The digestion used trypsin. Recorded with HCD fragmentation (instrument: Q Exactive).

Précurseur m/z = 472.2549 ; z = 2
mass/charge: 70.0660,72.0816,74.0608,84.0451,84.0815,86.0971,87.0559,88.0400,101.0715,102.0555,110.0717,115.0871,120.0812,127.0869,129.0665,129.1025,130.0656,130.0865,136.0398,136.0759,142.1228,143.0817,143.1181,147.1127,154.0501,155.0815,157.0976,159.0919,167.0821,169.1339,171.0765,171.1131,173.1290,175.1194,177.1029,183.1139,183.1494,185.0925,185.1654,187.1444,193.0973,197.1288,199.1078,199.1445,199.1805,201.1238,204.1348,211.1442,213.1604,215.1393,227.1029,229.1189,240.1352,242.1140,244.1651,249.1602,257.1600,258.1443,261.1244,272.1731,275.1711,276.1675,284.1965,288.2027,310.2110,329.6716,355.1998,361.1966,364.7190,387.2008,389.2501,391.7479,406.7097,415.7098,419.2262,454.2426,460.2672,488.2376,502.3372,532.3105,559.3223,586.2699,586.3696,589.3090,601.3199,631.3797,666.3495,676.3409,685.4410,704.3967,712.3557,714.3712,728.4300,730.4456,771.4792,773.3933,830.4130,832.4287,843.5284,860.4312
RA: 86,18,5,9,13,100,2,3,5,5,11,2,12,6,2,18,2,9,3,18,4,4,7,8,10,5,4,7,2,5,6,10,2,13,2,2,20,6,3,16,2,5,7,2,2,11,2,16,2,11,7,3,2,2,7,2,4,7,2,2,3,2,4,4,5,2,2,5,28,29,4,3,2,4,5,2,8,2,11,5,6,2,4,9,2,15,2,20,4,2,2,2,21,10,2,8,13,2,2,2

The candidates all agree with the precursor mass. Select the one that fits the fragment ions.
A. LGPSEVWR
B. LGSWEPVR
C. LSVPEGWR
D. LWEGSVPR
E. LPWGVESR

It's A: LGPSEVWR.

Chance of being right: 0.99
Peak annotations: 70.0660 immonium P; 72.0816 immonium V; 84.0451 immonium E-H2O; 86.0971 immonium L/I; 102.0555 immonium E; 127.0869 GP-CO internal; 143.1181 a2; 155.0815 GP internal; 157.0976 PS-CO internal; 159.0919 immonium W; 167.0821 PS-H2O internal; 171.1131 b2; 175.1194 y1; 185.0925 PS internal; 201.1238 EV-CO internal; 229.1189 EV internal; 242.1140 GPS internal; 329.6716 y5-H2O²⁺; 355.1998 b4; 361.1966 y2; 387.2008 y6²⁺; 406.7097 y7-H2O²⁺; 415.7098 y7²⁺; 460.2672 y3; 589.3090 y4; 676.3409 y5; 773.3933 y6; 830.4130 y7
Probably co-isolated: ITPELLTR, charge 2, m/z 471.79; its peaks: 215.1393 b2; 276.1675 y2; 389.2501 y3; 502.3372 y4; 631.3797 y5; 728.4300 y6